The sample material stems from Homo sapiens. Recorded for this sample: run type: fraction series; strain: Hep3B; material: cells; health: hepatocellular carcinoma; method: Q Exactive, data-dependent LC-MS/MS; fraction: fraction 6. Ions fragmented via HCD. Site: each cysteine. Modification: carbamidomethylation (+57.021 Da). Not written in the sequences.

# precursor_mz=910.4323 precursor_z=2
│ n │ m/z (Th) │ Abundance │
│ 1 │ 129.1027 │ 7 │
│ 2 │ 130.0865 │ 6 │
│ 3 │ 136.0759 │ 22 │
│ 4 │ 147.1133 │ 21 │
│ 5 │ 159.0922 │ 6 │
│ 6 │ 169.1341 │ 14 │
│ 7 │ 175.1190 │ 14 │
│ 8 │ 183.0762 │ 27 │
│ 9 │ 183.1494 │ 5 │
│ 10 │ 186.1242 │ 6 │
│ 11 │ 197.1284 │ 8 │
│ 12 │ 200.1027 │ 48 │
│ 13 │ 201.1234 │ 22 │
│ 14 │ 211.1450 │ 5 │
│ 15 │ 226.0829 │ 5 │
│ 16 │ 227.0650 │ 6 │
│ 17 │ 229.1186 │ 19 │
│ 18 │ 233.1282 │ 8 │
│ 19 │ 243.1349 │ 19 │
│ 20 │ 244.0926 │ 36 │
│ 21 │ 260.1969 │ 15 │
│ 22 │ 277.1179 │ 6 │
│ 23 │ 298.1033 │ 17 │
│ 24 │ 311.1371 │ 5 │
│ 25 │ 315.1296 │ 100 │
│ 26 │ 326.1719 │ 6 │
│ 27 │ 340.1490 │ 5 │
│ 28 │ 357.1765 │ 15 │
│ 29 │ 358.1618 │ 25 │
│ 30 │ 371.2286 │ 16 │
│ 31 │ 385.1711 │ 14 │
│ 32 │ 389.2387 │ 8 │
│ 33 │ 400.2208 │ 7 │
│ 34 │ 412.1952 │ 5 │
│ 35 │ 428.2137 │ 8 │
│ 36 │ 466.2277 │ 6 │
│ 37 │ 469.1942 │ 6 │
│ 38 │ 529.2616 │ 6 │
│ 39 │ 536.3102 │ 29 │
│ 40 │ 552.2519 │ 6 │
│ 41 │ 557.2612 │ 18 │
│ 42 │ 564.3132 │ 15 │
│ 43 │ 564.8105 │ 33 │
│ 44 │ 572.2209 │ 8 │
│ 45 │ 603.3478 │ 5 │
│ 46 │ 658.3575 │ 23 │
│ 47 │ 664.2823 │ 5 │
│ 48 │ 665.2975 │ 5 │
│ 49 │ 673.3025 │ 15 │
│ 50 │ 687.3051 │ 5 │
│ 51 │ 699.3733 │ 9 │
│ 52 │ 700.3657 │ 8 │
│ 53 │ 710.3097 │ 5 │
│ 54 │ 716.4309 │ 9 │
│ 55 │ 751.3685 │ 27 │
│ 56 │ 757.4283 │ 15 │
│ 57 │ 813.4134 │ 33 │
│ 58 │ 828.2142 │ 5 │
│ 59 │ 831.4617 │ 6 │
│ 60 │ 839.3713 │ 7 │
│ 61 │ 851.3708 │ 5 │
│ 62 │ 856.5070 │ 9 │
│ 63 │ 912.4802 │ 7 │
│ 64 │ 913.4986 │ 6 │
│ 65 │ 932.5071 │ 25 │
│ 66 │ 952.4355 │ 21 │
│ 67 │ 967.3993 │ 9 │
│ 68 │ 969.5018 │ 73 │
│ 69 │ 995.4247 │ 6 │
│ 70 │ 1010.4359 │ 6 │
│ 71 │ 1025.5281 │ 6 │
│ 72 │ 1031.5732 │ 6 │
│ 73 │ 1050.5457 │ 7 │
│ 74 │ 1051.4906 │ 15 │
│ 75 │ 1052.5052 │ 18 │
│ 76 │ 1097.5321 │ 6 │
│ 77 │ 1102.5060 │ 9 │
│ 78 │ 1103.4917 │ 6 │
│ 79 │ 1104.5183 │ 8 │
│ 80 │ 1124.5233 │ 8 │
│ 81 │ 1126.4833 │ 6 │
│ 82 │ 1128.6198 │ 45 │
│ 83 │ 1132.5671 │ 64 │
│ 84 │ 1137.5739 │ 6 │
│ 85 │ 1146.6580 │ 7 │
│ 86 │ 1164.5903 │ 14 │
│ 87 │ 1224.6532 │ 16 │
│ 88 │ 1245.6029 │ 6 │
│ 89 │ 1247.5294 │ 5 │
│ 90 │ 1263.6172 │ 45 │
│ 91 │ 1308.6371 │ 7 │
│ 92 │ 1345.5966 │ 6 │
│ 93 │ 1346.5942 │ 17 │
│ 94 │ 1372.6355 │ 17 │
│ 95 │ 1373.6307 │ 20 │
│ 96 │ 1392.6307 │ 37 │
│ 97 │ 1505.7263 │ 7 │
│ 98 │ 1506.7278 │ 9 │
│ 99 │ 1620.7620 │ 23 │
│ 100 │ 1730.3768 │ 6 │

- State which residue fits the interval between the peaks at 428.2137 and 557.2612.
  Between the peaks lies a gap of 129.0475, matching glutamate (E), for which the residue mass is 129.0426.

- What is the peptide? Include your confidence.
  * AQDLEMYGVNYFEIK	confident, 99%

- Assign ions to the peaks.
  147.11  y_1
260.20  y_2
389.24  y_3
536.31  y_4
699.37  y_5
813.41  y_6
912.48  y_7
969.50  y_8
1132.57  y_9
1263.62  y_10
1505.73  y_12
1620.76  y_13
200.10  b_2
315.13  b_3
428.21  b_4
557.26  b_5
851.37  b_7
129.10  y_1-H2O
130.09  y_1-NH3
371.23  y_3-H2O
1245.60  y_10-H2O
183.08  b_2-NH3
298.10  b_3-NH3
1103.49  b_10-H2O
400.22  a_4
529.26  a_5
201.12  internal DL-CO
229.12  internal DL
243.13  internal LE
244.09  internal QD
277.12  internal FE
311.14  internal YF
340.15  internal DLE-H2O
357.18  internal QDL
358.16  internal DLE
136.08  Imm-Y
1506.73  y_12 isotope